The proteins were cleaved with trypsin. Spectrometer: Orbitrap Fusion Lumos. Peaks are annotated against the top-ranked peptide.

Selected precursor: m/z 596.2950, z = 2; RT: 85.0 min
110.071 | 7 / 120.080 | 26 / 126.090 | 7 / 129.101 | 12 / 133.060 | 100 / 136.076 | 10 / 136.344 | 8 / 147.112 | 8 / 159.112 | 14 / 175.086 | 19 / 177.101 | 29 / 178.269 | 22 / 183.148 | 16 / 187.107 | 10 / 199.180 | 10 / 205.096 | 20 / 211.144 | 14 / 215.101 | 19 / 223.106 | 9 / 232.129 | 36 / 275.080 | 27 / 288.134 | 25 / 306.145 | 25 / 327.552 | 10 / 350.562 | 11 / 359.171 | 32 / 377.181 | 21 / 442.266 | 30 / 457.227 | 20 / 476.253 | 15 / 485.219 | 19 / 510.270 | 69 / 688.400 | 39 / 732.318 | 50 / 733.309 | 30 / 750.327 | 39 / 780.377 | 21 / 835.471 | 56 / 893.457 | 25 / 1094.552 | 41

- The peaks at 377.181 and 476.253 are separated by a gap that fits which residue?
  Spacing 99.072 -> valine (V), residue mass 99.068.

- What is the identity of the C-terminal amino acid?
  The residue is asparagine (N).

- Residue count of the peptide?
  11 amino acid residues.

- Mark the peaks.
  120.080,F immonium
133.060,y(1)+
177.101,a(2)+
183.148,internal PL-CO
205.096,b(2)+
211.144,internal PL
215.101,y(2)-NH3+
232.129,y(2)+
275.080,internal C(+57.02)N
288.134,b(3)-H2O+
306.145,b(3)+
359.171,b(4)-H2O+
377.181,b(4)+
442.266,y(4)+
476.253,b(5)+
485.219,internal C(+57.02)NPL
732.318,b(7)-H2O+
733.309,b(7)-NH3+
750.327,b(7)+

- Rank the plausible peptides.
  GFTAVC(+57.02)NPLVN (99%)

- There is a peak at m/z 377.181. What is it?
  The peak at m/z 377.181 is the ion b(4)+, which here means the first 4 residues (GFTA), charge 1+.